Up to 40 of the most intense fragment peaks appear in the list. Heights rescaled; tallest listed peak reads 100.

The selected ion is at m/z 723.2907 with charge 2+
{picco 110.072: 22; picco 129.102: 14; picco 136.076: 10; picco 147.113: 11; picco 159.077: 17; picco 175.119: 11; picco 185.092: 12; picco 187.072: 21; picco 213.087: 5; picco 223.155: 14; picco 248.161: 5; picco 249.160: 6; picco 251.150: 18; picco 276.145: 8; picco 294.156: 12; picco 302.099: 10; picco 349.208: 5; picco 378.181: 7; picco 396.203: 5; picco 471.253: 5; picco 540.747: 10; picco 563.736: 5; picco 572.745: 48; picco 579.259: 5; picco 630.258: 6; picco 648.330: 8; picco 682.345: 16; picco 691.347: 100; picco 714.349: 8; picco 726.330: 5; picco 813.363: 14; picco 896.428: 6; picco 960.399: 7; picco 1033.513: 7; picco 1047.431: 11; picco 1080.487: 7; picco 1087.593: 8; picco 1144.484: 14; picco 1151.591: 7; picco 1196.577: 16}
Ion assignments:
129.102 y1-H2O
147.113 y1
159.077 a2
187.072 b2
248.161 y2
302.099 b3
349.208 y3
540.747 y10-CH4SO++
563.736 y10-H2O++
572.745 y10++
579.259 y5
630.258 y11++
726.330 y6
813.363 y7
960.399 y8
1047.431 y9
1080.487 y10-CH4SO
1144.484 y10
Top hit: DADPSM(+15.99)SFDDTTK 0.99
Mods: oxidation on M6; Backbone bonds with an ion: 10 of 12; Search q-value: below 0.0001; From protein: Acetyl-CoA carboxylase, partial (ACC, D7FZG6); Residues: 975-987; Taxon: Ectocarpus siliculosus; Order not fixed by the main ion series: D1-A2

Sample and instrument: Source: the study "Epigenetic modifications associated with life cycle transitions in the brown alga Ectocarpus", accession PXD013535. The material is from Ectocarpus siliculosus. Experimental condition: strain: Ec32; material: histones from isolated nuclei; extract: acid-extracted histones, SDS-PAGE gel band, protease digest. Protease for the digest: trypsin. Fragmentation by HCD; spectra measured on Q Exactive HF-X.